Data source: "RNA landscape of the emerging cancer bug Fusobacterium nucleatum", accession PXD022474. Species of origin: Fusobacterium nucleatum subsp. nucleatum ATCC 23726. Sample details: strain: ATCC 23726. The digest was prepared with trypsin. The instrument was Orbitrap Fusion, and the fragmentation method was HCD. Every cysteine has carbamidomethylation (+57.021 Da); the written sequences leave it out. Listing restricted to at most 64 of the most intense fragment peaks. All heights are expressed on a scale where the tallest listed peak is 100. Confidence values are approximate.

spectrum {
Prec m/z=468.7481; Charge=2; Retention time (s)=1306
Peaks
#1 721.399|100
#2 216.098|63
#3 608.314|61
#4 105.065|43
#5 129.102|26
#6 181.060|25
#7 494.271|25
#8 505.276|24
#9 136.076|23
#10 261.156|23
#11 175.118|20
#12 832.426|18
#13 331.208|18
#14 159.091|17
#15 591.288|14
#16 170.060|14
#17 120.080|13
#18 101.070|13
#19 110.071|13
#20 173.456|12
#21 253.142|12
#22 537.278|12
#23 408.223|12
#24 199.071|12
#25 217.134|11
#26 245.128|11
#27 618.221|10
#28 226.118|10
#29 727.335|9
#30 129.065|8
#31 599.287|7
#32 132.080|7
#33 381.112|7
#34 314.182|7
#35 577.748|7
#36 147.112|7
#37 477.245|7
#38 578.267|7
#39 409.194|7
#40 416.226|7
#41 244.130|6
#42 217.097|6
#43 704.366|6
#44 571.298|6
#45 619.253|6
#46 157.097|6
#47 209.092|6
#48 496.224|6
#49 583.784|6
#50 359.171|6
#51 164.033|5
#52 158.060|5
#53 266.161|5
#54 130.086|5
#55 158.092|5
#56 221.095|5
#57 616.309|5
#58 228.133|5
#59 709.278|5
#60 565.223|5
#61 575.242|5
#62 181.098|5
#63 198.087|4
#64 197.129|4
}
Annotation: 101.070 = imm Q, 129.102 = internal GV-CO, 136.076 = imm Y, 157.097 = internal GV, 158.092 = y(1)-NH3, 175.118 = y(1), 198.087 = b(2)-H2O, 199.071 = b(2)-NH3, 216.098 = b(2), 228.133 = internal LN, 314.182 = y(3)-NH3, 331.208 = y(3), 477.245 = y(4)-NH3, 494.271 = y(4), 591.288 = y(5)-NH3, 608.314 = y(5), 704.366 = y(6)-NH3, 721.399 = y(6), 832.426 = y(7)-NH3
Suggested sequence: SQLNYGVR
Confidence: 0.99
Modified residues: none; Theoretical neutral mass: 935.4825 Da; Precursor error: -0.9 ppm; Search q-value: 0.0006; From protein: Outer membrane autotransporter barrel domain protein (HMPREF0397_1639, D5REK4); Location: 3449-3456; Species: Fusobacterium nucleatum; Precursor neutral mass: 935.482 Da; Residues whose order the peaks leave open: S1-Q2, G6-V7